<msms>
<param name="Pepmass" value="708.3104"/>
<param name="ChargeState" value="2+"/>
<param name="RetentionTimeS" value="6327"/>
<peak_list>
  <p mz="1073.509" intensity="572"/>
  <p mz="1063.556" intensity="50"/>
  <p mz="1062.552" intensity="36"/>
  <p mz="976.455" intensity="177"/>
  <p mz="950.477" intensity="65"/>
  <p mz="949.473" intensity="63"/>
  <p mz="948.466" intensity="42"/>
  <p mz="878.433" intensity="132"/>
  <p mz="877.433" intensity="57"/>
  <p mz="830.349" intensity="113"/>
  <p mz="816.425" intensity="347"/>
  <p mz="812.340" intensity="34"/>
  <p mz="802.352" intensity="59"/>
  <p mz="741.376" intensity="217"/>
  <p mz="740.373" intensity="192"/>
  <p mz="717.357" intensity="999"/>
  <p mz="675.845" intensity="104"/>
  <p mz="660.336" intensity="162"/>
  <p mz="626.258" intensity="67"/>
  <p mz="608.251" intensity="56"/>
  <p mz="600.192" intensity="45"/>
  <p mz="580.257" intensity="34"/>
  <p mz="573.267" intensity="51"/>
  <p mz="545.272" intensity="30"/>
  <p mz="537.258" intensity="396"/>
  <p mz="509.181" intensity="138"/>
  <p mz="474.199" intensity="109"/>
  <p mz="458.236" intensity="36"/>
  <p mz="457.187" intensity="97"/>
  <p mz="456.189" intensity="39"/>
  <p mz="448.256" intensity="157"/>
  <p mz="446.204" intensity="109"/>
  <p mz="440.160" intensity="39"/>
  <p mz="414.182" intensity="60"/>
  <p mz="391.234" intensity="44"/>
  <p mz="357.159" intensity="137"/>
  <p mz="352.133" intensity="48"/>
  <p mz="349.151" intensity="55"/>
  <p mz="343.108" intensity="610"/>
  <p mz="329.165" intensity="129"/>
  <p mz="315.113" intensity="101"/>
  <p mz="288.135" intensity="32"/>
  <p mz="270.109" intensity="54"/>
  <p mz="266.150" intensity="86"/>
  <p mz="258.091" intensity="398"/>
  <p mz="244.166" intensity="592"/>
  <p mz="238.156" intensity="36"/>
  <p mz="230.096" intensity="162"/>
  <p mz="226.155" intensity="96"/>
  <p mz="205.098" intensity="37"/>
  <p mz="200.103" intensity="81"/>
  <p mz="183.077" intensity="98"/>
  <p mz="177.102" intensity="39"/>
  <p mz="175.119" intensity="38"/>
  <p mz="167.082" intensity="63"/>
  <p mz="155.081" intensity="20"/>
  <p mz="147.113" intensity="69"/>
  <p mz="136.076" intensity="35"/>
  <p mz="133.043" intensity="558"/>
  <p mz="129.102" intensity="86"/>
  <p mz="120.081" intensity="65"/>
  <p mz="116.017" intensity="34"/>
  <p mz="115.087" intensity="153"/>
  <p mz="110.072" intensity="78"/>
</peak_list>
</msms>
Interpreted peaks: {"147.113": "y1", "244.166": "y2", "391.234": "y3", "448.256": "y4", "660.336": "y6", "717.357": "y7", "816.425": "y8", "976.455": "y9", "1073.509": "y10", "537.258": "y10^2", "183.077": "b2", "343.108": "b3", "440.160": "b4", "600.192": "b5", "129.102": "y1-18", "226.155": "y2-18", "545.272": "y5-18", "155.081": "a2", "315.113": "a3", "177.102": "internal-GF-28", "205.098": "internal-GF", "230.096": "internal-C[Carbamidomethyl]P-28", "258.091": "internal-C[Carbamidomethyl]P", "270.109": "internal-GPD", "357.159": "internal-PC[Carbamidomethyl]V", "414.182": "internal-PC[Carbamidomethyl]VG", "626.258": "internal-PC[Carbamidomethyl]VGPD", "120.081": "Imm-F", "133.043": "Imm-C(cam)"}
Candidate peptides:
1) [Gln->pyro-Glu]-QAC[Carbamidomethyl]PC[Carbamidomethyl]VGPDGFPK, 0.99
Modified residues: cyclisation to pyroglutamate on the N-terminus, carbamidomethylation on C3 and carbamidomethylation on C5
Precursor mass error: +3.7 ppm
Backbone bonds with an ion: 10 of 12
Organism: Homo sapiens
Observed mass: 1414.606 Da

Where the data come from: The sample was obtained from Homo sapiens. Conditions of this sample: material: stimulated saliva; extract: LysC and trypsin digest; method: nano-LC C18 reversed phase, Q Exactive HF, top12 DDA HCD. Frag. method: HCD.